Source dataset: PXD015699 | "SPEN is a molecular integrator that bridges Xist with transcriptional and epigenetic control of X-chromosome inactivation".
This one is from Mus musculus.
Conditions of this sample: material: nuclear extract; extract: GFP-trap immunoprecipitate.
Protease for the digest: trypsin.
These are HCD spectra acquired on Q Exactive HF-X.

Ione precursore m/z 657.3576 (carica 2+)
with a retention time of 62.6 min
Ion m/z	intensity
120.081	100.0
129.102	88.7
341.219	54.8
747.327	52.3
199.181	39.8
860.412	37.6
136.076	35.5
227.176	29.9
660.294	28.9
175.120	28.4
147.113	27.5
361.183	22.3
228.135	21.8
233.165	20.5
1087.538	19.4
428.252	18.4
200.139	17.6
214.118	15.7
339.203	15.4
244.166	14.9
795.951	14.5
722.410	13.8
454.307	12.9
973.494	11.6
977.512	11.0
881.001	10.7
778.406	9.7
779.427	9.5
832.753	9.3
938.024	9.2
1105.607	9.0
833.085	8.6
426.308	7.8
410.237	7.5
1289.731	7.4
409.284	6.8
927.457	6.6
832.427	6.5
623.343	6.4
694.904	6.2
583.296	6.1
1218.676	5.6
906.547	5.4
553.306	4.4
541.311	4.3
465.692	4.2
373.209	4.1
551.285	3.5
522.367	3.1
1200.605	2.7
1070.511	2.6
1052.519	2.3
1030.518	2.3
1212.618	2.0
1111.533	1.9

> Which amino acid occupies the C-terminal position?
R, that is, arginine.

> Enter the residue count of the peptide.
12 residues long.

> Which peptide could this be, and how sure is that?
- ILNLLSPSDGER - very high, 99%

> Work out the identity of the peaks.
| m/z | ion |
|---|---|
| 341.219 | b3 |
| 747.327 | y7 |
| 199.181 | a2 |
| 860.412 | y8 |
| 227.176 | b2 |
| 660.294 | y6 |
| 175.120 | y1 |
| 361.183 | y3 |
| 1087.538 | y10 |
| 428.252 | internal-NLLS |
| 454.307 | b4 |
| 973.494 | y9 |
| 426.308 | a4 |
| 1070.511 | y10-17 |

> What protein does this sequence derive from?
General transcription factor IIIC, polypeptide 3 (Gtf3c3, Q3TMP1), residues 273 to 284.

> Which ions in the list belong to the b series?
b2, b3 and b4.

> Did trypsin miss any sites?
The peptide contains none.